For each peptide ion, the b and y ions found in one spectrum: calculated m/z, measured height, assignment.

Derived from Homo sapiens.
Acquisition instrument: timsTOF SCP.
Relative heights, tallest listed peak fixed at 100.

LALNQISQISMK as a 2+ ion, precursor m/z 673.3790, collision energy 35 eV
<p m="278.153" h="72"/> "y2"
<p m="298.213" h="33"/> "b3"
<p m="365.185" h="100"/> "y3"
<p m="412.255" h="40"/> "b4"
<p m="478.269" h="31"/> "y4"
<p m="540.314" h="76"/> "b5"
<p m="606.328" h="39"/> "y5"
<p m="653.398" h="38"/> "b6"
<p m="693.360" h="54"/> "y6"
<p m="740.430" h="16"/> "b7"
<p m="806.444" h="43"/> "y7"
<p m="868.489" h="38"/> "b8"
<p m="934.503" h="42"/> "y8"
<p m="981.573" h="16"/> "b9"
<p m="1048.546" h="22"/> "y9"
<p m="1068.605" h="18"/> "b10"
<p m="1161.630" h="29"/> "y10"
<p m="1232.667" h="34"/> "y11"

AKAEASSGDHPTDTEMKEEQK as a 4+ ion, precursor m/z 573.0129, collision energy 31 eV
<p m="271.176" h="35"/> "b3"
<p m="275.171" h="30"/> "y2"
<p m="396.700" h="57"/> "y6 2+"
<p m="400.219" h="75"/> "b4"
<p m="404.214" h="28"/> "y3"
<p m="471.256" h="22"/> "b5"
<p m="477.717" h="25"/> "b10 2+"
<p m="511.745" h="64"/> "y8 2+"
<p m="533.257" h="21"/> "y4"
<p m="558.288" h="26"/> "b6"
<p m="569.258" h="43"/> "y9 2+"
<p m="576.768" h="24"/> "b12 2+"
<p m="619.782" h="20"/> "y10 2+"
<p m="634.281" h="50"/> "b13 2+"
<p m="661.352" h="32"/> "y5"
<p m="668.308" h="100"/> "y11 2+"
<p m="684.805" h="44"/> "b14 2+"
<p m="702.342" h="21"/> "b8"
<p m="736.838" h="32"/> "y12 2+"
<p m="749.326" h="47"/> "b15 2+"
<p m="792.392" h="7"/> "y6"
<p m="817.369" h="42"/> "b9"
<p m="822.862" h="46"/> "y14 2+"
<p m="866.378" h="13"/> "y15 2+"
<p m="878.894" h="9"/> "b17 2+"
<p m="909.894" h="15"/> "y16 2+"
<p m="921.435" h="25"/> "y7"
<p m="945.413" h="47"/> "y17 2+"
<p m="954.428" h="24"/> "b10"
<p m="1009.934" h="21"/> "y18 2+"
<p m="1022.482" h="14"/> "y8"
<p m="1051.480" h="28"/> "b11"
<p m="1137.509" h="14"/> "y9"
<p m="1238.557" h="13"/> "y10"

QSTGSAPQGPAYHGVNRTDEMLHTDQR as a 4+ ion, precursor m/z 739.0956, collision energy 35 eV
<p m="303.178" h="100"/> "y2"
<p m="317.146" h="49"/> "b3"
<p m="461.199" h="39"/> "b5"
<p m="515.243" h="64"/> "y8 2+"
<p m="532.236" h="64"/> "b6"
<p m="758.352" h="65"/> "y12 2+"
<p m="769.395" h="38"/> "y6"
<p m="836.397" h="13"/> "y14 2+"
<p m="1021.977" h="69"/> "y17 2+"
<p m="1099.014" h="66"/> "y19 2+"

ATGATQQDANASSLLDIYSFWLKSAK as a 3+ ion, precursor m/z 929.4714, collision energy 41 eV
<p m="402.198" h="100"/> "b5"
<p m="433.277" h="58"/> "y4"
<p m="530.257" h="43"/> "b6"
<p m="658.315" h="81"/> "b7"
<p m="1065.049" h="68"/> "y19 2+"
<p m="1129.079" h="41"/> "y20 2+"
<p m="1193.108" h="72"/> "y21 2+"

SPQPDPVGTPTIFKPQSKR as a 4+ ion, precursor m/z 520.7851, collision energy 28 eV
<p m="313.151" h="72"/> "b3"
<p m="372.230" h="67"/> "y6 2+"
<p m="410.203" h="36"/> "b4"
<p m="445.764" h="55"/> "y7 2+"
<p m="525.230" h="58"/> "b5"
<p m="552.830" h="60"/> "y9 2+"
<p m="601.356" h="81"/> "y10 2+"
<p m="615.357" h="47"/> "y5"
<p m="622.283" h="11"/> "b6"
<p m="680.391" h="46"/> "y12 2+"
<p m="721.352" h="44"/> "b7"
<p m="743.452" h="59"/> "y6"
<p m="778.373" h="50"/> "b8"
<p m="879.421" h="31"/> "b9"
<p m="890.521" h="100"/> "y7"
<p m="1003.605" h="33"/> "y8"
<p m="1104.652" h="17"/> "y9"

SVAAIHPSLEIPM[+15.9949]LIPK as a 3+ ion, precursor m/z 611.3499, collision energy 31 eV
<p m="329.182" h="43"/> "b4"
<p m="357.715" h="18"/> "y6 2+"
<p m="442.266" h="8"/> "b5"
<p m="617.369" h="40"/> "y5"
<p m="714.422" h="85"/> "y6"
<p m="823.471" h="100"/> "y15 2+"
<p m="1005.536" h="49"/> "b10"

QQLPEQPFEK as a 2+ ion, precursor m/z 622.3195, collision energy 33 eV
<p m="257.124" h="11"/> "b2"
<p m="276.155" h="19"/> "y2"
<p m="370.208" h="37"/> "b3"
<p m="423.224" h="13"/> "y3"
<p m="520.277" h="95"/> "y4"
<p m="596.304" h="17"/> "b5"
<p m="648.335" h="28"/> "y5"
<p m="724.362" h="7"/> "b6"
<p m="777.378" h="14"/> "y6"
<p m="874.430" h="100"/> "y7"
<p m="987.515" h="29"/> "y8"
<p m="1097.526" h="6"/> "b9"
<p m="1115.573" h="11"/> "y9"

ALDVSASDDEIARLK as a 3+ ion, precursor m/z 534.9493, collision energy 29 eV
<p m="260.197" h="23"/> "y2"
<p m="300.155" h="23"/> "b3"
<p m="399.224" h="8"/> "b4"
<p m="416.298" h="16"/> "y3"
<p m="422.748" h="30"/> "y7 2+"
<p m="480.261" h="28"/> "y8 2+"
<p m="486.256" h="11"/> "b5"
<p m="487.335" h="56"/> "y4"
<p m="523.777" h="27"/> "y9 2+"
<p m="559.296" h="22"/> "y10 2+"
<p m="600.419" h="34"/> "y5"
<p m="602.812" h="100"/> "y11 2+"
<p m="652.346" h="54"/> "y12 2+"
<p m="709.860" h="31"/> "y13 2+"
<p m="729.462" h="24"/> "y6"
<p m="766.402" h="16"/> "y14 2+"
<p m="844.489" h="19"/> "y7"
<p m="959.516" h="11"/> "y8"
<p m="1003.421" h="8"/> "b10"
<p m="1046.548" h="21"/> "y9"
<p m="1117.585" h="10"/> "y10"
<p m="1204.617" h="11"/> "y11"